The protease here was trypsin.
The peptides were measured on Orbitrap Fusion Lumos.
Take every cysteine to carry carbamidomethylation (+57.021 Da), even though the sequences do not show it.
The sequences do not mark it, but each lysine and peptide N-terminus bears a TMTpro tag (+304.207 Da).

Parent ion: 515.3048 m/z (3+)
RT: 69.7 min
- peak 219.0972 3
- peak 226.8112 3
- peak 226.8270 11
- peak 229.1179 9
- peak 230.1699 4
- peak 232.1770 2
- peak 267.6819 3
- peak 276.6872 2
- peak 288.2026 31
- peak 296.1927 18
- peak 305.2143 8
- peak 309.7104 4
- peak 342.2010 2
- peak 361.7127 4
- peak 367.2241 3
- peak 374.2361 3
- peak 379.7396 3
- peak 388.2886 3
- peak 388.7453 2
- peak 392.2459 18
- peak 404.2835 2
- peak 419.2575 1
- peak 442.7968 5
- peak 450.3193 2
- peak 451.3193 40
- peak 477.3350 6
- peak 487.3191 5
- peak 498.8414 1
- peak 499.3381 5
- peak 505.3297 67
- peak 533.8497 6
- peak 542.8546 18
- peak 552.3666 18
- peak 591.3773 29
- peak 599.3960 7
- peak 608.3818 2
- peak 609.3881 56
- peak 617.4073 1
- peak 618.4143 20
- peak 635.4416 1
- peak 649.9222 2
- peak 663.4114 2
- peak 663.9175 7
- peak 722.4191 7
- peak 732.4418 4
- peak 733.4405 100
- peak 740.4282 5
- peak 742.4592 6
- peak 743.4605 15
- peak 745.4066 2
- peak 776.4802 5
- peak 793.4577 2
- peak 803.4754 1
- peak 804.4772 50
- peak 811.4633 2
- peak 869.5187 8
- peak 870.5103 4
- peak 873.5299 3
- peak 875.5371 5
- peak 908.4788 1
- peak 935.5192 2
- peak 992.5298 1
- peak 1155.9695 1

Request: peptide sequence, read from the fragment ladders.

The precursor has m/z 515.3048 and charge 3+, which gives a neutral mass of 1542.893 Da.

Reading the y ions from the C-terminus, with water plus a proton (19.018) as the start:
y1 451.3193: +432.3015 = K(+304.21)
y2 552.3666: +101.0473 = T
y3 609.3881: +57.0215 = G
y4 740.4282: +131.0401 = M
y5 811.4633: +71.0351 = A
Remaining mass between the last y ion and MH+: 732.44 = a stretch of undetermined residues

Starting from a proton (1.007), the b series reads from the N-terminus:
b1 392.2459: +391.2386 = S with the terminal +304.21
b2 505.3297: +113.0838 = L/I
b3 618.4143: +113.0846 = L/I
b4 733.4405: +115.0262 = D
b5 804.4772: +71.0367 = A
b6 935.5192: +131.0420 = M
b7 992.5298: +57.0106 = G
End of the b ladder to MH+ - H2O: 533.36 = a gap, perhaps K(+304.21) + T

The peptide comes out as SLIDAMGTK, calculated mass 1542.894 Da. These steps cannot tell L from I.

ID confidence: confident, 99%
Interpreted peaks:
229.12	int ID
267.68	y_2-H2O++
276.69	y_2++
296.19	y_3-H2O++
305.21	cleaved tag
342.20	int LID
361.71	y_4-H2O++
392.25	b_1
451.32	y_1
477.34	a_2
487.32	b_2-H2O
505.33	b_2
552.37	y_2
591.38	y_3-H2O
609.39	y_3
618.41	b_3
722.42	y_4-H2O
733.44	b_4
740.43	y_4
776.48	a_5
793.46	y_5-H2O
804.48	b_5
811.46	y_5
908.48	y_6-H2O
935.52	b_6
992.53	b_7